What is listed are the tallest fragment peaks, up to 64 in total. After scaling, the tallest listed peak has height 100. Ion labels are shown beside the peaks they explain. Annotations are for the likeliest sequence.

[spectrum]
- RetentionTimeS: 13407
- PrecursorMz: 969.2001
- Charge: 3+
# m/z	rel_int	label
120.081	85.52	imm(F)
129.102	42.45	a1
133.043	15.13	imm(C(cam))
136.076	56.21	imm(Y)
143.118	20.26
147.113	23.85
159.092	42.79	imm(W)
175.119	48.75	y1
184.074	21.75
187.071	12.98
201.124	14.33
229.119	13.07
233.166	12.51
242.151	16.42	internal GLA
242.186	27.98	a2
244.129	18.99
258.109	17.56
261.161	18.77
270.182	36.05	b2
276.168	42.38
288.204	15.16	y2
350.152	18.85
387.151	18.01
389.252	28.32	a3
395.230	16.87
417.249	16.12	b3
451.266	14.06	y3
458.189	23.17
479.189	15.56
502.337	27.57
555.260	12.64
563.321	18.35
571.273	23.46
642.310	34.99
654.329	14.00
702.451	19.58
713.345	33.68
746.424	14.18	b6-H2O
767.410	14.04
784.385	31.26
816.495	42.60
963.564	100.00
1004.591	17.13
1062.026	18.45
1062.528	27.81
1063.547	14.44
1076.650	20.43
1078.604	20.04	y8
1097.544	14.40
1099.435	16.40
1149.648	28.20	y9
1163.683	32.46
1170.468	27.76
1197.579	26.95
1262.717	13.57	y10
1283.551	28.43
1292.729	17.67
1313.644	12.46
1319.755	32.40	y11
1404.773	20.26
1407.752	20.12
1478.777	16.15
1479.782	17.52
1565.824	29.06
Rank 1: (cam)-VLFFSIFSMAC(cam)LLGLATWQVLYLR, toss-up, 40% / something unlisted, toss-up, 60%

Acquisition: The sample originates from Bombyx mori. Sample details: extract: HILIC glycopeptide enrichment, trypsin in-solution digest. Proteins were digested with trypsin. Instrument used: Q Exactive HF. Fragmentation used: HCD.